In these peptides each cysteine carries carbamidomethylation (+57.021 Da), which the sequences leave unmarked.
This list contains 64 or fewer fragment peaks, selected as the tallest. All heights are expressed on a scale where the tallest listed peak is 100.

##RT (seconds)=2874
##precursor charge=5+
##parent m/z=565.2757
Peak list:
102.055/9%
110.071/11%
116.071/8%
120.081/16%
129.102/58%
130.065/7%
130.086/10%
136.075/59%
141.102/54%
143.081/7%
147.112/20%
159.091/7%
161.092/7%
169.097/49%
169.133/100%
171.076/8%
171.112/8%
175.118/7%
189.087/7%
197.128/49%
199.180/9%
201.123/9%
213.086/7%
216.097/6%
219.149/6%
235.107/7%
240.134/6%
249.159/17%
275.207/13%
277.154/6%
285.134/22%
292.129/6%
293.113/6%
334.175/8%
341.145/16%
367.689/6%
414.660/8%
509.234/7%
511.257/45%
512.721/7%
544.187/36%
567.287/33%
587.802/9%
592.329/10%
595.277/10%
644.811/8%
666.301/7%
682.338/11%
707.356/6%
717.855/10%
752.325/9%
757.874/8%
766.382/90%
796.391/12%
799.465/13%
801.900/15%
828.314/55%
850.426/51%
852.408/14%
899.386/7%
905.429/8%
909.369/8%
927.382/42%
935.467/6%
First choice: FHPDTDDVPVPAPAGDQKEVDTSEKK (99%)
PTMs: none
Intensity explained: 77%
Cleavages seen: 14 of 25
Protein match: Nucleobindin-1 (NUCB1, Q02818)
Location: 422-447
Measured neutral mass: 2821.342 Da
Fragment assignments: 147.112 = y1 +K, 275.207 = y2 +K, 592.329 = y5 +TSE, 707.356 = y6 +D, 935.467 = y8 +EV, 682.338 = y12++, 717.855 = y13++ +A, 766.382 = y14++ +P, 511.257 = y14+++, 801.900 = y15++ +A, 850.426 = y16++ +P, 567.287 = y16+++, 285.134 = b2 +FH, 828.314 = b7, 414.660 = b7++, 927.382 = b8 +V, 512.721 = b9++ +P, 129.102 = y1-H2O, 130.086 = y1-NH3, 587.802 = y10-NH3++, 757.874 = y14-NH3++, 909.369 = b8-H2O, 899.386 = a8, 141.102 = int(PA-CO), 161.092 = int(TS-CO), 169.097 = int(PA), 169.133 = int(VP-CO), 171.076 = int(TS-H2O), 189.087 = int(TS), 197.128 = int(VP), 213.086 = int(PD), 240.134 = int(APA), 341.145 = int(PAGD), 509.234 = int(PAPAGD), 544.187 = int(PDTDD), 102.055 = immonium E, 110.071 = immonium H, 120.081 = immonium F

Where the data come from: The sample was obtained from Homo sapiens. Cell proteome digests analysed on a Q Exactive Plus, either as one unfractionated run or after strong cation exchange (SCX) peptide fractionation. Sample conditions: method: strong cation exchange fractionation; extract: strong cation exchange peptide fraction; fraction: SCX fraction 4. Digestion: trypsin. Fragmented using HCD.